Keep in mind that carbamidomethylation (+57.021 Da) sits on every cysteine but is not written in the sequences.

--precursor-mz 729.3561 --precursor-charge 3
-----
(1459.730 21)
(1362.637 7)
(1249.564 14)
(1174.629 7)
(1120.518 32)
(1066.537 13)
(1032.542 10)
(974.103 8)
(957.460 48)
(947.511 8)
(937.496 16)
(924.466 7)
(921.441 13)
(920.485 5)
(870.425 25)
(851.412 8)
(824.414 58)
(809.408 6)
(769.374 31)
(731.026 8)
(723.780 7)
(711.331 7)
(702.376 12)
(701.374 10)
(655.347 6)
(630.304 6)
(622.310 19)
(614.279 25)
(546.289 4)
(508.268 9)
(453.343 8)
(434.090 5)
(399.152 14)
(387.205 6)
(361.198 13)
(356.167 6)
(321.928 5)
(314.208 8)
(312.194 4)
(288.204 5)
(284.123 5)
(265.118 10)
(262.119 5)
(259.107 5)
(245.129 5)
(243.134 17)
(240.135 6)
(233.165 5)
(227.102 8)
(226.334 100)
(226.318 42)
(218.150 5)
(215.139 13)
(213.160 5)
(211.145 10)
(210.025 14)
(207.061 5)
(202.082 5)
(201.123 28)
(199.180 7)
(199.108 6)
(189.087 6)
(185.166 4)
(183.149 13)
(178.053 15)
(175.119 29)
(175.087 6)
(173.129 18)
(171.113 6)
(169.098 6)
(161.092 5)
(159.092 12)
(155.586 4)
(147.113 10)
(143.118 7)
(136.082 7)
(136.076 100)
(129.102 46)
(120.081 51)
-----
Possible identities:
* KSPEGDPLLEYSTFNFWR - 0.99
Mods: none
Precursor error: -0.7 ppm
Backbone bonds with an ion: 12 of 17
Species: Rattus norvegicus
Observed mass: 2185.046 Da
Order not fixed by the main ion series: K1-D6
Assignments:
120.081: F immonium
136.076: Y immonium
159.092: W immonium
161.092: internal-ST-28
175.119: y1
183.149: internal-PL-28
189.087: internal-ST
199.108: b2-17
211.145: internal-PL
215.139: internal-LE-28
227.102: internal-PE
243.134: internal-LE
262.119: internal-FN
284.123: internal-PEG
356.167: b7^2
361.198: y2
399.152: internal-PEGD
508.268: y3
614.279: b6
622.310: y4
711.331: b7
769.374: y5
824.414: b8
870.425: y6
920.485: b9-17
937.496: b9
957.460: y7
1066.537: b10
1120.518: y8
1249.564: y9
1362.637: y10

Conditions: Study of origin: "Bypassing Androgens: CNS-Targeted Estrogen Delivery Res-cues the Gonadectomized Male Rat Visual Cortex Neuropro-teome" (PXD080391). Sample source (organism): Rattus norvegicus. Conditions of this sample: strain: Brown Norway; material: visual cortex. Protein digestion was performed with trypsin. MS instrument: Orbitrap Exploris 480.